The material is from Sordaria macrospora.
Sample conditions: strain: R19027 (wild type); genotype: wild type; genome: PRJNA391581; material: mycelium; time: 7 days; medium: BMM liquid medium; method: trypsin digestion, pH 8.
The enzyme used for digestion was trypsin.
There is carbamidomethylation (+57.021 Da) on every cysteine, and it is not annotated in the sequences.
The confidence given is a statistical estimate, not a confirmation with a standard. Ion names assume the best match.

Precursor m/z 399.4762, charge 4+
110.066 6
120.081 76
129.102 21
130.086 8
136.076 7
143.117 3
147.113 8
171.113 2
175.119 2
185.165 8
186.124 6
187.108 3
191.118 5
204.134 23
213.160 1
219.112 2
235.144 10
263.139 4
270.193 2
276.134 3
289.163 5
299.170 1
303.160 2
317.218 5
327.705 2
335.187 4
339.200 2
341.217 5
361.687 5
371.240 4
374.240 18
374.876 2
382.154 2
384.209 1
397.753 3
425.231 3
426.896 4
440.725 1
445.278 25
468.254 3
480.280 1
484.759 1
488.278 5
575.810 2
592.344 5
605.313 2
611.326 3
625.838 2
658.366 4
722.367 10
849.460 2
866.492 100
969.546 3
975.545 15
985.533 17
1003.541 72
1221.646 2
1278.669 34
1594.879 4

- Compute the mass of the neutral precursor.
  1593.876 Da, which is the difference m/z − 1.00728 multiplied by 4.

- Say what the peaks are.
  120.08 -> imm. F, 129.10 -> y1-18, 130.09 -> y1-17, 143.12 -> internal-GL-28, 147.11 -> y1, 171.11 -> internal-GL, 186.12 -> y2-18, 187.11 -> y2-17, 191.12 -> b3-18(2+), 204.13 -> y2, 219.11 -> internal-FA, 270.19 -> b2, 276.13 -> internal-FAG, 299.17 -> internal-AGLG, 317.22 -> y3, 327.71 -> b5(2+), 335.19 -> b8(3+), 371.24 -> a3, 374.24 -> y4, 384.21 -> b9(3+), 425.23 -> b7-17(2+), 426.90 -> b11(3+), 445.28 -> y5, 468.25 -> internal-VRPD, 575.81 -> b9(2+), 592.34 -> y6, 611.33 -> b10(2+), 849.46 -> b7-17, 866.49 -> b7, 975.55 -> a8, 985.53 -> b8-18, 1003.54 -> b8, 1221.65 -> b10, 1278.67 -> b11, 1594.88 -> parent

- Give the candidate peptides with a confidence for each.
    RLEVRPDHFAGLGK (0.99)

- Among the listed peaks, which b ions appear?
  b2, b5, b7, b8, b9, b10 and b11.

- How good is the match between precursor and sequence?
  Error +1.1 ppm vs. calculated m/z 399.4758.